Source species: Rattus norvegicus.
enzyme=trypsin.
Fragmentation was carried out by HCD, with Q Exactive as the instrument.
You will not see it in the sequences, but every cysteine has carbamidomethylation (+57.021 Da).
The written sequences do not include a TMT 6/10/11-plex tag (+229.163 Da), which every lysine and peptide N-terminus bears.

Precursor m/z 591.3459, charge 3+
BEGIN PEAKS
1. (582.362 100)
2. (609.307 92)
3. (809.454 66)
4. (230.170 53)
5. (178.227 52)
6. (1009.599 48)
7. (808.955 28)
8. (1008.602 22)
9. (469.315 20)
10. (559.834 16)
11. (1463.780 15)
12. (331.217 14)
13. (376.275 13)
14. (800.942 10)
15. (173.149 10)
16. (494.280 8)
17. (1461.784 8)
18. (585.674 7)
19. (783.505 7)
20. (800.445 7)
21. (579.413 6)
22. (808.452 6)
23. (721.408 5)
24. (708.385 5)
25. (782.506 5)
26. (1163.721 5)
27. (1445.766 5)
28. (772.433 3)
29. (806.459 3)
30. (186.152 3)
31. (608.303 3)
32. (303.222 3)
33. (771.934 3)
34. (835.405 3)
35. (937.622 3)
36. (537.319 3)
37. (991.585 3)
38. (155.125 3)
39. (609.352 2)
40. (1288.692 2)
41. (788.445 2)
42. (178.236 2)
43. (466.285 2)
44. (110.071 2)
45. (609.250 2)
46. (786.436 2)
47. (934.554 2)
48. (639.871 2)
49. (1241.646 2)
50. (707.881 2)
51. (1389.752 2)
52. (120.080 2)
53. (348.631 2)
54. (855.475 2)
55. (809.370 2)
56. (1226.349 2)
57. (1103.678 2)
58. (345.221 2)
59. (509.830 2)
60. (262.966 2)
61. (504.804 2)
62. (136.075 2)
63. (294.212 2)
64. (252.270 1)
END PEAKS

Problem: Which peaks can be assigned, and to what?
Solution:
376.28: y1 +K
937.62: y4 +GFK
469.32: y4²⁺
1163.72: y6 +PE
582.36: y6²⁺
639.87: y7²⁺ +D
721.41: y8²⁺ +Y
331.22: b1 +T
494.28: b2 +Y
609.31: b3 +D
835.41: b5 +PE
303.22: a1
466.29: a2
585.67: p-NH3³⁺
788.45: internal-PEGFK
120.08: Imm-F
136.08: Imm-Y
230.17: cleaved tag

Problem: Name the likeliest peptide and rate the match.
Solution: TYDPEGFKK (98%)